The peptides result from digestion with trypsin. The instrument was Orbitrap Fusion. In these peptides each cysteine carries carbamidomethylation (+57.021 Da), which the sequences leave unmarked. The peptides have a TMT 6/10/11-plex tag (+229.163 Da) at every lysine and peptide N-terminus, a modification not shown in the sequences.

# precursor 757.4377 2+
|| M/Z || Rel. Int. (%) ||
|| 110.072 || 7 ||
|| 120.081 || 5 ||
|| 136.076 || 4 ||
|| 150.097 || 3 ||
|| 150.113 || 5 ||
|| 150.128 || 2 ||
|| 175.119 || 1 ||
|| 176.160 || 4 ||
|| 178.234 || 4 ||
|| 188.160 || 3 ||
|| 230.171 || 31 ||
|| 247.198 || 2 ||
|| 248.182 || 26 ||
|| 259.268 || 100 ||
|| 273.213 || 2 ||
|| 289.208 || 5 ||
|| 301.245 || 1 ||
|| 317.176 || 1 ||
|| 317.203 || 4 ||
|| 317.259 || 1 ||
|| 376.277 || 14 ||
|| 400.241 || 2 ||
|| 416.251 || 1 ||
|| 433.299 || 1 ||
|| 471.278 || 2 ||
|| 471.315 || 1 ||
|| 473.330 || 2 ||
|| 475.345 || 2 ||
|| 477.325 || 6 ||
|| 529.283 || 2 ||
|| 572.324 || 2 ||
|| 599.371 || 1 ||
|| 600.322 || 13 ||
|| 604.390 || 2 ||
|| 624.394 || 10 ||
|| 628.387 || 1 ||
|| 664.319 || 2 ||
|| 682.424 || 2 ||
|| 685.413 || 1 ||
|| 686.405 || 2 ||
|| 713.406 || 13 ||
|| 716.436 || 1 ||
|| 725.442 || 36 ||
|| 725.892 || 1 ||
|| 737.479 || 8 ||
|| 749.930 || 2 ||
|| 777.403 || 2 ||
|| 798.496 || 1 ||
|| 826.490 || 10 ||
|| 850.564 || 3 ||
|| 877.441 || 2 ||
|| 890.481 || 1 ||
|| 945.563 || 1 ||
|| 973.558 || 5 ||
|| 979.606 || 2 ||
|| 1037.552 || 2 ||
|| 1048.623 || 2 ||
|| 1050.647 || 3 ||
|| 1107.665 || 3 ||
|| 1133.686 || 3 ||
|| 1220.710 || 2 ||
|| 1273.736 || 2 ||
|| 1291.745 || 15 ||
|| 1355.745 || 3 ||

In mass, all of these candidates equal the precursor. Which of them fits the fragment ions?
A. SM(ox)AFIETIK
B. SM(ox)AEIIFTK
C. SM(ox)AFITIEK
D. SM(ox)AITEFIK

Option B.

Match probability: 99%
What each peak is: 376.277 (y1) | 477.325 (y2) | 624.394 (y3) | 737.479 (y4) | 850.564 (y5) | 979.606 (y6) | 1050.647 (y7) | 317.203 (b1) | 664.319 (b4) | 777.403 (b5) | 890.481 (b6) | 1037.552 (b7) | 1133.686 (y8-CH4SO) | 400.241 (b2-CH4SO) | 471.278 (b3-CH4SO) | 600.322 (b4-CH4SO) | 713.406 (b5-CH4SO) | 826.490 (b6-CH4SO) | 973.558 (b7-CH4SO) | 289.208 (a1) | 725.442 (parent-CH4SO++) | 120.081 (imm F) | 230.171 (tag ion)